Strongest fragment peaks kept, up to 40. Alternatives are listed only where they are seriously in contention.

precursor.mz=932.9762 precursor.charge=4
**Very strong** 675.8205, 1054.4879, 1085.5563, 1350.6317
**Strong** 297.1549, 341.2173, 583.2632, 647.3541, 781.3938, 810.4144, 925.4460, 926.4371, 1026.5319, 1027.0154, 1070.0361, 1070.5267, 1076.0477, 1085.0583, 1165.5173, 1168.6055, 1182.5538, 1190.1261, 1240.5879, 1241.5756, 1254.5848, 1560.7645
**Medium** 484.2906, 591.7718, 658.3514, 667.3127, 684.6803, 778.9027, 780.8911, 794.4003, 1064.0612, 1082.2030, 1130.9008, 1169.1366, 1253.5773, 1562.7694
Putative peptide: (+43.01)-LALEQQQWLHAHHPLHSVPLPAQEDYYSHLK
Reliability: probable, 90%
PTMs: carbamylation on the N-terminus | Elemental formula: C171H250N48O47 | Calculated mass: 3727.8648 Da | Mass error: +2.9 ppm | Backbone bonds with an ion: 10 of 30 | Source protein: Atrophin-1 (ATN1, P54259) | Location: 1153-1183 | Measured neutral mass: 3727.876 Da | Order not shown by the fragments: L1-L3, E4-V18, P19-L20, S28-K31
Fragment ions:
675.8205 y11++
1350.6317 y11
1085.5563 b18++ isotope
1054.4879 y8
1190.1261 b20++
1076.0477 b18-H2O++
925.4460 y7
1560.7645 y13
1085.0583 b18++
1182.5538 y9
1027.0154 b17-NH3++
810.4144 y6
647.3541 y5
341.2173 b3
583.2632 y9-NH3++
1254.5848 y10 isotope
297.1549 internal PAQ
781.3938 y13++ isotope
1026.5319 b17-H2O++
1165.5173 y9-NH3
667.3127 y11-NH3++
780.8911 y13++
484.2906 y4
1253.5773 y10
591.7718 y9++

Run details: Origin (species): Homo sapiens. The digesting enzyme was trypsin. How were the ions fragmented? By HCD.